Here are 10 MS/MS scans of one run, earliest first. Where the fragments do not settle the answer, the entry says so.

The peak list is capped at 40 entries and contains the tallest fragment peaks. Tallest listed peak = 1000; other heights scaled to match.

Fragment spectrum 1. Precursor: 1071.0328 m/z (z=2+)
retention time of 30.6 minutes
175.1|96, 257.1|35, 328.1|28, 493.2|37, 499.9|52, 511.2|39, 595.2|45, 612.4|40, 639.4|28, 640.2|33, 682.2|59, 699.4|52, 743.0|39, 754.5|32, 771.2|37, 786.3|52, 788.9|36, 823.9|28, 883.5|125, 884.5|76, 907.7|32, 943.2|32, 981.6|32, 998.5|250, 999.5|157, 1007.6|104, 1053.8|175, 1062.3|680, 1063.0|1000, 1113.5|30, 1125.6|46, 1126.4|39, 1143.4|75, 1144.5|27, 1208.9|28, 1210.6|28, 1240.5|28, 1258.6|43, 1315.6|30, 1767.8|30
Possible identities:
* QQASLEEQNN(+0.98)DALSPAIRR	99%
Mods: deamidation on N10
Theoretical neutral mass: 2140.0509 Da
Assigned peaks: {"175.1": "y1", "612.4": "y5", "699.4": "y6", "883.5": "y8", "998.5": "y9", "499.9": "y9^2+", "1113.5": "y10", "743.0": "y13^2+", "907.7": "y16^2+", "943.2": "y17^2+", "257.1": "b2", "328.1": "b3", "786.3": "b7", "1143.4": "b10", "1258.6": "b11", "981.6": "y9-NH3", "1210.6": "y11-NH3", "511.2": "b5-NH3", "639.4": "b6-H2O", "640.2": "b6-NH3", "1125.6": "b10-H2O", "1240.5": "b11-H2O", "1062.3": "precursor-H2O^2+", "884.5": "y8 M+1", "999.5": "y9 M+1", "1144.5": "b10 M+1"}

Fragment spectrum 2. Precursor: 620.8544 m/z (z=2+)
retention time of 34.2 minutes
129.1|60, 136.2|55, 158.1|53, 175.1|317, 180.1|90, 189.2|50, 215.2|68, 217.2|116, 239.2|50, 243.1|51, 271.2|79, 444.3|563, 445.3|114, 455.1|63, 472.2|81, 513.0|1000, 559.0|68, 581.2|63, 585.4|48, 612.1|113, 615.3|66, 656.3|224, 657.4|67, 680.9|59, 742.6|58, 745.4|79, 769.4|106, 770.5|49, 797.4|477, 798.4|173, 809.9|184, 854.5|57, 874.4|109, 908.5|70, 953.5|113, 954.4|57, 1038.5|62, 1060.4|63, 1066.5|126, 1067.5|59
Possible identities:
* SEVRLPN(+0.98)GVLR	99%
Mods: deamidation on N7
Theoretical neutral mass: 1239.6935 Da
Assigned peaks: {"175.1": "y1", "444.3": "y4", "656.3": "y6", "769.4": "y7", "513.0": "y9^2+", "217.2": "b2", "472.2": "b4", "585.4": "b5", "797.4": "b7", "854.5": "b8", "953.5": "b9", "1066.5": "b10", "158.1": "y1-NH3", "271.2": "y2-NH3", "908.5": "y8-NH3", "455.1": "b4-NH3", "1038.5": "a10", "612.1": "precursor-H2O^2+", "445.3": "y4 M+1", "657.4": "y6 M+1", "770.5": "y7 M+1", "798.4": "b7 M+1", "954.4": "b9 M+1", "1067.5": "b10 M+1"}

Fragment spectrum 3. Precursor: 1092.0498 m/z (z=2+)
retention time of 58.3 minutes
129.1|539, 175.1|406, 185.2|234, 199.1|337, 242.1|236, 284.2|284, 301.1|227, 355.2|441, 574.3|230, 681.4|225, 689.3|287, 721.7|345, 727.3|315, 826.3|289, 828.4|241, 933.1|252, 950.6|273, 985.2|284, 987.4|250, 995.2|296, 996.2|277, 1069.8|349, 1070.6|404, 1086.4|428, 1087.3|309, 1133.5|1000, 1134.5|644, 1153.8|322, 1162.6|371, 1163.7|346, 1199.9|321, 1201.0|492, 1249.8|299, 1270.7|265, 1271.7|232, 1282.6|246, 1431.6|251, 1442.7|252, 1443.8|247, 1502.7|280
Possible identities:
* ALVAVNLASEEPYHN(+0.98)ALNEK	90%
Mods: deamidation on N15
Theoretical neutral mass: 2182.0906 Da
Assigned peaks: {"574.3": "y5", "689.3": "y6", "826.3": "y7", "1086.4": "y9", "1431.6": "y12", "1502.7": "y13", "185.2": "b2", "284.2": "b3", "355.2": "b4", "681.4": "b7", "129.1": "y1-H2O", "950.6": "y17^2+ or b10-H2O", "1087.3": "y9 M+1"}

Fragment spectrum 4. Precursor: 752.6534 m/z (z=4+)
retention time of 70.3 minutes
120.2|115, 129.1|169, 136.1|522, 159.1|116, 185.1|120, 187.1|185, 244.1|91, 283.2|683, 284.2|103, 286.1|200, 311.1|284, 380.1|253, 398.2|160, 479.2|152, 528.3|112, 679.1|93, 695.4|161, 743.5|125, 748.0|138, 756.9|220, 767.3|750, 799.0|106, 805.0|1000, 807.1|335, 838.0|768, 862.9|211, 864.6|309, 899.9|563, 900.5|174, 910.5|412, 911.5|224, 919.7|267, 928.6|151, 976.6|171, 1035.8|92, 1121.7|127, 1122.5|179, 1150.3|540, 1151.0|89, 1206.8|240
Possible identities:
* YFSVVIGGDDVQN(+0.98)KKPHPDPLLLVAER	75%
* YFSVVIGGDDVQ(+0.98)NKKPHPDPLLLVAER	5%
Too few site-determining ions to place the modification firmly.
Assigned peaks (top candidate): {"910.5": "y8", "1122.5": "y10", "679.1": "y12^2+", "807.1": "y14^2+", "864.6": "y15^2+", "928.6": "y16^2+", "1035.8": "y18^2+", "1121.7": "y20^2+", "1150.3": "y21^2+", "767.3": "y21^3+", "1206.8": "y22^2+", "805.0": "y22^3+", "838.0": "y23^3+", "899.9": "y25^3+", "311.1": "b2", "398.2": "b3", "286.1": "y2-H2O", "919.7": "y16-H2O^2+", "380.1": "b3-H2O", "479.2": "b4-H2O", "283.2": "a2", "120.2": "F immonium", "136.1": "Y immonium", "911.5": "y8 M+1"}

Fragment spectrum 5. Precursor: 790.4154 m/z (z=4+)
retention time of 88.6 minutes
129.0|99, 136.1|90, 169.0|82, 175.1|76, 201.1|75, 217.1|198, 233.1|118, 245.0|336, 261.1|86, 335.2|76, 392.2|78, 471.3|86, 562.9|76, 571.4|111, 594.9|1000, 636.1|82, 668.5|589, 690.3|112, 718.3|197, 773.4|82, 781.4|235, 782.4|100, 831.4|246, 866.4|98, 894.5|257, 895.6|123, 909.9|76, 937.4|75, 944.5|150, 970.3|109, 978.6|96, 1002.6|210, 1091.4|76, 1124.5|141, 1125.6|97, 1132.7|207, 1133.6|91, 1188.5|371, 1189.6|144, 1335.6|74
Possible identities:
* RFPVAPLIPYPLITKEDIN(+0.98)AIEM(+15.99)EEDK	70%
* RFPVAPLIPYPLITKEDINAIEM(+15.99)EEDK at M+1	15%
Deamidation and a 13C precursor both add about 1 Da.
Taxon: Mus musculus
Assigned peaks (top candidate): {"831.4": "y21^3+", "201.1": "b3^2+", "571.4": "b5", "668.5": "b6", "335.2": "b6^2+", "781.4": "b7", "894.5": "b8", "245.0": "y2-NH3", "129.0": "a1 or y1-H2O", "1124.5": "y19-NH3^2+ or y19-H2O^2+", "136.1": "Y immonium", "782.4": "b7 M+1", "895.6": "b8 M+1"}

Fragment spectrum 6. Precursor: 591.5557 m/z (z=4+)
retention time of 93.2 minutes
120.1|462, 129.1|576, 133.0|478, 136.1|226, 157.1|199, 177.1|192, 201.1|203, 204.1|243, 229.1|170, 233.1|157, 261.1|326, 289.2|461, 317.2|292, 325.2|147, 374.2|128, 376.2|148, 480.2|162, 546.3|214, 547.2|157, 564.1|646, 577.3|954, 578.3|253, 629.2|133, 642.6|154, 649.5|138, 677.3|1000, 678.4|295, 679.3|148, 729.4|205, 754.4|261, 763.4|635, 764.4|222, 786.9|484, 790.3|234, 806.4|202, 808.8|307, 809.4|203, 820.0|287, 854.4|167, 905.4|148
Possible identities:
* YRDEIIDTFEKDIFPYIGK at M+1	99%
Mods: none
Theoretical neutral mass: 2361.1893 Da
Assigned peaks: {"204.1": "y2", "317.2": "y3", "480.2": "y4", "577.3": "y5", "289.2": "y5^2+", "729.4": "y12^2+", "786.9": "y13^2+", "564.1": "b4", "677.3": "b5", "790.3": "b6", "905.4": "b7", "763.4": "b12^2+", "820.0": "b13^2+", "129.1": "y1-H2O", "754.4": "b12-H2O^2+", "120.1": "F immonium", "136.1": "Y immonium", "578.3": "y5 M+1", "678.4": "b5 M+1"}

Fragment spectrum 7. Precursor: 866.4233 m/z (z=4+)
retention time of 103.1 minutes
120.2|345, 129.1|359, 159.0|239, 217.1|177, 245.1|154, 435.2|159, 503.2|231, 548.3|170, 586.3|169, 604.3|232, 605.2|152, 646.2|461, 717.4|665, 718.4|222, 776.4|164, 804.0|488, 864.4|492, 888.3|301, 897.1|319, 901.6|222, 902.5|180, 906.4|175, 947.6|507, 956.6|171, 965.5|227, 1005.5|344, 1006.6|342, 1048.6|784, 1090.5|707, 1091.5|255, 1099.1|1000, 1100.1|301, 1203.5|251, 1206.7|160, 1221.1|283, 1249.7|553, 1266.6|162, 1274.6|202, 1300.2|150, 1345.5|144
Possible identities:
* KNFITLFTGN(+0.98)ETSDTWFNAAIAMNKPWSEK	90%
Mods: deamidation on N10
Theoretical neutral mass: 3461.6602 Da
Assigned peaks: {"646.2": "y5", "888.3": "y7", "1090.5": "y9", "1203.5": "y10", "1274.6": "y11", "804.0": "y14^2+", "897.1": "y15^2+", "947.6": "y16^2+", "1048.6": "y18^2+", "1099.1": "y19^2+", "1221.1": "y21^2+", "1249.7": "y22^2+", "1300.2": "y23^2+", "503.2": "b4", "604.3": "b5", "717.4": "b6", "864.4": "b7", "965.5": "b8", "1266.6": "b11", "129.1": "y1-H2O", "586.3": "b5-H2O", "776.4": "b14-H2O^2+ or y20^3+", "1345.5": "y12 or b24^2+", "120.2": "F immonium", "159.0": "W immonium", "718.4": "b6 M+1", "1091.5": "y9 M+1"}

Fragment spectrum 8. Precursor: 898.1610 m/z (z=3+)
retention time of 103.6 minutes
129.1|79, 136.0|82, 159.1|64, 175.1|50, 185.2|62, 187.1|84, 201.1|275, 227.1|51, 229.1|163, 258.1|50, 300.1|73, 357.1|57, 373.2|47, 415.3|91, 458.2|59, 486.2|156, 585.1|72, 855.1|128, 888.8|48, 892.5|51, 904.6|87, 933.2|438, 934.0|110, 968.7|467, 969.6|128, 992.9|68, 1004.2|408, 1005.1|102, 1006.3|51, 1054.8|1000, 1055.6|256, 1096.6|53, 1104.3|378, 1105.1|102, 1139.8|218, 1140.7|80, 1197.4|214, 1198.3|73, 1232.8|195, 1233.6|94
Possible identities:
* DIADAVTAAGVEVAK(+42.01)SEVRLPNGVLR	30%
Assigned peaks: {"175.1": "y1", "855.1": "y15^2+", "904.6": "y16^2+", "933.2": "y17^2+", "968.7": "y18^2+", "1004.2": "y19^2+", "1054.8": "y20^2+", "1104.3": "y21^2+", "1139.8": "y22^2+", "1197.4": "y23^2+", "1232.8": "y24^2+", "229.1": "b2", "300.1": "b3", "415.3": "b4", "486.2": "b5", "585.1": "b6", "201.1": "a2", "458.2": "a5"}

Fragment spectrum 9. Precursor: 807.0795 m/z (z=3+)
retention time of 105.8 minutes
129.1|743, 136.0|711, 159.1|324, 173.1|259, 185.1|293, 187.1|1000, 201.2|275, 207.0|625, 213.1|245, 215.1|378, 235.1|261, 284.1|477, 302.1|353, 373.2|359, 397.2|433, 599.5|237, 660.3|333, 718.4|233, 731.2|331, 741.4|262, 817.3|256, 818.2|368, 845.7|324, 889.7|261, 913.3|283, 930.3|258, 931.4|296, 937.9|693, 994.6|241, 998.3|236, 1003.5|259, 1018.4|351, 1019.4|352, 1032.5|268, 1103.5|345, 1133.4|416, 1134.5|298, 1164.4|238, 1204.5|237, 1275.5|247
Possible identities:
* DVSIMPFKIIAADN(+0.98)GDAWVEVK	85%
Mods: deamidation on N14
Theoretical neutral mass: 2418.2141 Da
Assigned peaks: {"660.3": "y5", "731.2": "y6", "1018.4": "y9", "1133.4": "y10", "1204.5": "y11", "1275.5": "y12", "937.9": "y17^2+", "1103.5": "y20^2+", "215.1": "b2", "302.1": "b3", "129.1": "y1-H2O", "599.5": "b11-H2O^2+", "187.1": "a2", "159.1": "W immonium", "1134.5": "y10 M+1"}

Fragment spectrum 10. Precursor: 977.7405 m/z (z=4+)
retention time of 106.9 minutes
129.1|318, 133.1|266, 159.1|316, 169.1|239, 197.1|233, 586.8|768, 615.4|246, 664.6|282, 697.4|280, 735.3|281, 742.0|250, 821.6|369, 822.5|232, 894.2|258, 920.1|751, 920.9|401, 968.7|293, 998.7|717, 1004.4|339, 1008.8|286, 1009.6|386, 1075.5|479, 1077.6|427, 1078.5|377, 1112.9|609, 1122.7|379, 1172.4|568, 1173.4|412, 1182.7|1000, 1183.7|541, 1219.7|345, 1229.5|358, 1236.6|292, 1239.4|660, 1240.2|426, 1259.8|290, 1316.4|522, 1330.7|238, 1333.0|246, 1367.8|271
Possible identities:
* LHYALVDEVDSILIDEARTPLIISGPAEDSSEM(+15.99)YK at M+2	90%
Mods: oxidation on M33
Theoretical neutral mass: 3904.9292 Da
Assigned peaks: {"1004.4": "y8", "1075.5": "y9", "1172.4": "y10", "586.8": "y10^2+", "1229.5": "y11", "615.4": "y11^2+", "1316.4": "y12", "1219.7": "y22^2+", "1333.0": "y24^2+", "697.4": "b6", "735.3": "b13^2+", "1077.6": "b19^2+", "1182.7": "b21^2+", "1239.4": "b22^2+", "1367.8": "b25^2+", "129.1": "y1-H2O", "1330.7": "b24-NH3^2+ or b24-H2O^2+", "1173.4": "y10 M+1"}

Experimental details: Digestion was done with trypsin. MS2 spectra: HCD, acquired on Orbitrap Fusion. Low-resolution MS/MS; allow 0.5 m/z on fragment masses.